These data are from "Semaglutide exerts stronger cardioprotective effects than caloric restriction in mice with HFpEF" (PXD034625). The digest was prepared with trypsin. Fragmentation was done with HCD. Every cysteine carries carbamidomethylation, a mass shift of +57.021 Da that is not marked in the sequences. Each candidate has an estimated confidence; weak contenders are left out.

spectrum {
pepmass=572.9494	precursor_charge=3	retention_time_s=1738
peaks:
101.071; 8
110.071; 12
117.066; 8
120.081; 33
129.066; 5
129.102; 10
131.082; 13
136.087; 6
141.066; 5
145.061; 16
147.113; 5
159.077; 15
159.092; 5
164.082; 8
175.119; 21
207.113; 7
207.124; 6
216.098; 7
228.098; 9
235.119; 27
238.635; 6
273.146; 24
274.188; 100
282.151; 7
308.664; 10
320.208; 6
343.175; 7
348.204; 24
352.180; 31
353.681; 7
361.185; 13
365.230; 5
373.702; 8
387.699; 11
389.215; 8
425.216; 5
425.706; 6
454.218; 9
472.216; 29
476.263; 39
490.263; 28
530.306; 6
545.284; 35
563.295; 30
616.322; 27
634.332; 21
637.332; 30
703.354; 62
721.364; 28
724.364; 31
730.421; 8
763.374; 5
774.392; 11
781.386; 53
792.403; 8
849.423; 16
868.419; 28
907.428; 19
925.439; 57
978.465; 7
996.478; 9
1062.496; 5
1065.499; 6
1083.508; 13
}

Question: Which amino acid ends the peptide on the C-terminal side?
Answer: Arginine [R].

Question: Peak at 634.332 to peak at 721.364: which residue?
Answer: That is a gap of 87.032, so it matches serine (S) (residue mass 87.032).

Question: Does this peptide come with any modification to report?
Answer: Yes, namely an acetaldehyde adduct on the N-terminus.

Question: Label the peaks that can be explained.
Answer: 175.119 is y1 +R, 274.188 is y2 +V, 389.215 is y3 +D, 490.263 is y4 +T, 637.332 is y5 +F, 724.364 is y6 +S, 781.386 is y7 +G, 868.419 is y8 +S, 925.439 is y9 +G, 996.478 is y10 +A, 1083.508 is y11 +S, 164.082 is b1 +[Delta:H(2)C(2)]-H, 235.119 is b2 +A, 348.204 is b3 +L, 476.263 is b4 +Q, 238.635 is b4++, 563.295 is b5 +S, 282.151 is b5++, 634.332 is b6 +A, 721.364 is b7 +S, 361.185 is b7++, 792.403 is b8 +A, 849.423 is b9 +G, 425.216 is b9++, 353.681 is y6-H2O++, 763.374 is y7-H2O, 425.706 is y8-H2O++, 907.428 is y9-H2O, 454.218 is y9-H2O++, 978.465 is y10-H2O, 1065.499 is y11-H2O, 545.284 is b5-H2O, 273.146 is b5-H2O++, 616.322 is b6-H2O, 308.664 is b6-H2O++, 703.354 is b7-H2O, 352.180 is b7-H2O++, 774.392 is b8-H2O, 387.699 is b8-H2O++, 1062.496 is b12-H2O, 136.087 is a1, 207.124 is a2, 320.208 is a3, 117.066 is internal GS-CO, 129.066 is internal AG, 131.082 is internal SA-CO, 141.066 is internal SA-H2O, 145.061 is internal GS, 159.077 is internal SA, 216.098 is internal QS, 101.071 is immonium Q, 110.071 is immonium H, 120.081 is immonium F

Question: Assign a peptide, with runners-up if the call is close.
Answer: [Delta:H(2)C(2)]-HALQSASAGSGSFTDVR [0.85] / something else [0.15]

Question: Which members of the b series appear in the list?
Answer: b1, b2, b3, b4, b5, b6, b7, b8 and b9.

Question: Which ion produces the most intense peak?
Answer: Identity of m/z 274.188: y2 - the last 2 residues (VR), charge 1+.